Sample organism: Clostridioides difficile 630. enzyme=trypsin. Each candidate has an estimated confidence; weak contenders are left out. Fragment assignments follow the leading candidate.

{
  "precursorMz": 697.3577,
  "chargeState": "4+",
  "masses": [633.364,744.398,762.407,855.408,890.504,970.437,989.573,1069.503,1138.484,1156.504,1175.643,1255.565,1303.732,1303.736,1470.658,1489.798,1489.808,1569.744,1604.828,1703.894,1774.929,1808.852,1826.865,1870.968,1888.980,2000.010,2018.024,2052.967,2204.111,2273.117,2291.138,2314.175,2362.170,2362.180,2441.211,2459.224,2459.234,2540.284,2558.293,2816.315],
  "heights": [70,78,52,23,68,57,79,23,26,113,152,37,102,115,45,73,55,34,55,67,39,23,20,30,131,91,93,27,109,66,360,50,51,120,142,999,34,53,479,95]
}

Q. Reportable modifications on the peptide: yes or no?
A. None.

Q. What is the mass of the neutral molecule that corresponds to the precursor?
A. The m/z less the proton mass (1.00728), all multiplied by 4, is 2785.402 Da.

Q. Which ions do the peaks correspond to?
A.
- 633.36: y_5
- 762.41: y_6 +E
- 890.50: y_7 +K
- 989.57: y_8 +V
- 1175.64: y_10 +GE
- 1303.73: y_11 +K
- 1489.80: y_13 +AD
- 1604.83: y_14 +D
- 1703.89: y_15 +V
- 1774.93: y_16 +A
- 1888.98: y_17 +N
- 2018.02: y_18 +E
- 2204.11: y_19 +W
- 2291.14: y_20 +S
- 2362.17: y_21 +A
- 2459.22: y_22 +P
- 2558.29: y_23 +V
- 744.40: y_6-H2O
- 1870.97: y_17-H2O
- 2000.01: y_18-H2O
- 2273.12: y_20-H2O
- 2441.21: y_22-H2O
- 2540.28: y_23-H2O

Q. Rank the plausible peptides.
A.
  VEVPASWENAVDADKGEVKEPEFIK 99%